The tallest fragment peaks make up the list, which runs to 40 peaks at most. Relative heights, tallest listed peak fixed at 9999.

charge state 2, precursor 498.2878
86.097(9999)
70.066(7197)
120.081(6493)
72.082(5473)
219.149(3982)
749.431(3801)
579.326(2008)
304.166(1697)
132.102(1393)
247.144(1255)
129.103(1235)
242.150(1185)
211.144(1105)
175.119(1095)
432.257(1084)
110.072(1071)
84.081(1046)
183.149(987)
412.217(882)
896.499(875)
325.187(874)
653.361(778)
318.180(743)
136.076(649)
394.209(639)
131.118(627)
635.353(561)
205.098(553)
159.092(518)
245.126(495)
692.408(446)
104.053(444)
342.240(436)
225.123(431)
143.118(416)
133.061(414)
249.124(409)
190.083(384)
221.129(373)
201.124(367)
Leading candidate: VFGLFGISR (0.99)
Modifications: none | Formula: C48H74N12O11 | Calculated mass: 994.5600 Da | Explained intensity: 63% | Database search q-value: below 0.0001 | From protein: histidine kinase (todK, Q1CX03) | Measured neutral mass: 994.561 Da
Assigned peaks:
86.097(9999) (imm(L/I))
70.066(7197) (?)
120.081(6493) (imm(F))
72.082(5473) (imm(V))
219.149(3982) (a2)
749.431(3801) (y7)
579.326(2008) (y5)
304.166(1697) (b3)
132.102(1393) (?)
247.144(1255) (b2)
129.103(1235) (?)
242.150(1185) (?)
211.144(1105) (?)
175.119(1095) (y1)
432.257(1084) (y4)
110.072(1071) (?)
84.081(1046) (?)
183.149(987) (?)
412.217(882) (?)
896.499(875) (y8)
325.187(874) (?)
653.361(778) (?)
318.180(743) (internal-FGL)
136.076(649) (?)
394.209(639) (?)
131.118(627) (?)
635.353(561) (?)
205.098(553) (internal-FG)
159.092(518) (?)
245.126(495) (y2-NH3)
692.408(446) (y6)
104.053(444) (?)
342.240(436) (?)
225.123(431) (?)
143.118(416) (?)
133.061(414) (?)
249.124(409) (?)
190.083(384) (?)
221.129(373) (?)
201.124(367) (internal-IS)

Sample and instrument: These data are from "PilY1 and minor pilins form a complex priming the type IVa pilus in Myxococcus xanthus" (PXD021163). The origin of the sample is Myxococcus xanthus DK 1622. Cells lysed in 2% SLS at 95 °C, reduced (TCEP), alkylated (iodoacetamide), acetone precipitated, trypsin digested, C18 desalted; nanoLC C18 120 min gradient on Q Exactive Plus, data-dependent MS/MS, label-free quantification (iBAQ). The sample: strain: DK1622 derivative. For digestion, trypsin was used.